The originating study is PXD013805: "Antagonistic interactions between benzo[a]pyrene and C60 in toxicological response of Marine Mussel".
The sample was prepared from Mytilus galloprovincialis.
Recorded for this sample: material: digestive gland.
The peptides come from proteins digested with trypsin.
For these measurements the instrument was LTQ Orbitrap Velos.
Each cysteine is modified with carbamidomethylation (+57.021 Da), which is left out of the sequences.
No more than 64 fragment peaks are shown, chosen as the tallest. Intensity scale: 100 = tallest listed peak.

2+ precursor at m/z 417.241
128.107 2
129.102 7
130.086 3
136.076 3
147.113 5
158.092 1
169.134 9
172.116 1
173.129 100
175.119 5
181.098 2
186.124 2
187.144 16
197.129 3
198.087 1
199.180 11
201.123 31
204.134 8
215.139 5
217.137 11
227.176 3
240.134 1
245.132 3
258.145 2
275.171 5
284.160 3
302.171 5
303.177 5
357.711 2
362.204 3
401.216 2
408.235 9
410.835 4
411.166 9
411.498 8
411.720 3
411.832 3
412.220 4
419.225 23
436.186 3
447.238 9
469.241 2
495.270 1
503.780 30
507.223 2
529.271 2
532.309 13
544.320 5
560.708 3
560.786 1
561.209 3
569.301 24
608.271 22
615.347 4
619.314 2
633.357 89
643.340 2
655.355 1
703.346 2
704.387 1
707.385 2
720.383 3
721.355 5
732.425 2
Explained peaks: 173.129 a2, 633.357 y7, 201.123 b2, 419.225 y5, 187.144 internal TI-CO, 532.309 y6, 408.235 parent-H2O^2+, 204.134 y2, 129.102 y1-H2O, 215.139 internal TI, 302.171 b3, 275.171 y3, 147.113 y1, 615.347 y7-H2O, 362.204 y4, 284.160 b3-H2O, 130.086 y1-NH3, 197.129 internal TI-H2O, 357.711 y8-H2O^2+, 186.124 y2-H2O, 732.425 y8, 258.145 y3-NH3, 401.216 y5-H2O
Interpretation: TVTIGSAGK - firm, 99%
PTMs: none
Monoisotopic mass: 832.4654 Da
Matched intensity: 61%
Backbone bonds with an ion: 8 of 8
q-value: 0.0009